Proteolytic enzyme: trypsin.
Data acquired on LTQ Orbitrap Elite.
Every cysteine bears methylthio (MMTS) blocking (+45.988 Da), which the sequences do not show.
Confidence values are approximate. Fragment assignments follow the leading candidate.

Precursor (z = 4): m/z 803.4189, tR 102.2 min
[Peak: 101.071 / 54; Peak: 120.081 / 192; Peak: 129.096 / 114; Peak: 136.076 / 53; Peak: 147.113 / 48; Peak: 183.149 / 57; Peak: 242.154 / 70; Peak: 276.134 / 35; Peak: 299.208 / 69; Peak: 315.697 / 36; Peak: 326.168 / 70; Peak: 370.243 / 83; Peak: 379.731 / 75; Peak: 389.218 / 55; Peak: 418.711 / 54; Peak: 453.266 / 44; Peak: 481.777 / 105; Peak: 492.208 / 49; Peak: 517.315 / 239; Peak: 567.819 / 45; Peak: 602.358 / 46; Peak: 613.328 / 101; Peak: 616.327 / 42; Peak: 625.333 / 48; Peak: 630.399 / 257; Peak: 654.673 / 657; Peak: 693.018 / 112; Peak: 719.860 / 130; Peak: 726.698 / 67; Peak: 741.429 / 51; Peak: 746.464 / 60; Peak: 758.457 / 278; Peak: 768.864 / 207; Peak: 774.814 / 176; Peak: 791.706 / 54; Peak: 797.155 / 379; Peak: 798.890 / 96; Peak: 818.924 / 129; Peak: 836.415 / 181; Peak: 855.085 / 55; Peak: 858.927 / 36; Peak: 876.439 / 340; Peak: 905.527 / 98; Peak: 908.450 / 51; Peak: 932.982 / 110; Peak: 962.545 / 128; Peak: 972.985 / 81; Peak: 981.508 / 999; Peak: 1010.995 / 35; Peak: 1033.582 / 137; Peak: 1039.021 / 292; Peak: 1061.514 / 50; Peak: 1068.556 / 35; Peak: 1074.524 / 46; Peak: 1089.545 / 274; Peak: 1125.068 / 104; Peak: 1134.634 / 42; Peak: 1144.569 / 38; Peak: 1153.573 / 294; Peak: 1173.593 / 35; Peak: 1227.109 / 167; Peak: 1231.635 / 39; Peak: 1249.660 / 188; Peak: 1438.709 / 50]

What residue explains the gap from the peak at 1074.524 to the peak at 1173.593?
Observed 99.069, residue mass 99.068, matched to valine (V).

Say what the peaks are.
101.071 -> imm(Q) | 120.081 -> imm(F) | 136.076 -> imm(Y) | 147.113 -> y1 | 276.134 -> internal QF | 299.208 -> b3 | 326.168 -> internal DPI | 370.243 -> b4 | 379.731 -> b7 2+ | 389.218 -> internal FIQ | 418.711 -> y7 2+ | 453.266 -> b8 2+ | 481.777 -> b9 2+ | 517.315 -> b5 | 567.819 -> b11 2+ | 616.327 -> b12-H2O 2+ | 625.333 -> b12 2+ | 630.399 -> b6 | 654.673 -> y17 3+ | 693.018 -> y18 3+ | 719.860 -> y12 2+ | 726.698 -> y19 3+ | 741.429 -> b7-NH3 | 758.457 -> b7 | 818.924 -> y14 2+ | 836.415 -> y7 | 876.439 -> y15 2+ | 905.527 -> b8 | 932.982 -> y16 2+ | 962.545 -> b9 | 972.985 -> y17-NH3 2+ | 981.508 -> y17 2+ | 1033.582 -> b10 | 1039.021 -> y18 2+ | 1074.524 -> y9 | 1089.545 -> y19 2+ | 1125.068 -> y20 2+ | 1134.634 -> b11 | 1144.569 -> y21-H2O 2+ | 1153.573 -> y21 2+ | 1173.593 -> y10 | 1227.109 -> y22 2+ | 1249.660 -> b12 | 1438.709 -> y12

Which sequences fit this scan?
* KAVAFIQFGATDPIDVVHQVTHPDNTYVK (99%)

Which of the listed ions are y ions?
y1, y7, y9, y10, y12, y14, y15, y16, y17, y18, y19, y20, y21 and y22.

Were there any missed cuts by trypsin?
Number missed: 1, directly after K1.

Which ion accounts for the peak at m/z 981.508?
m/z 981.508 is identified as y17 2+, representing the last 17 residues (PIDVVHQVTHPDNTYVK), charge 2+.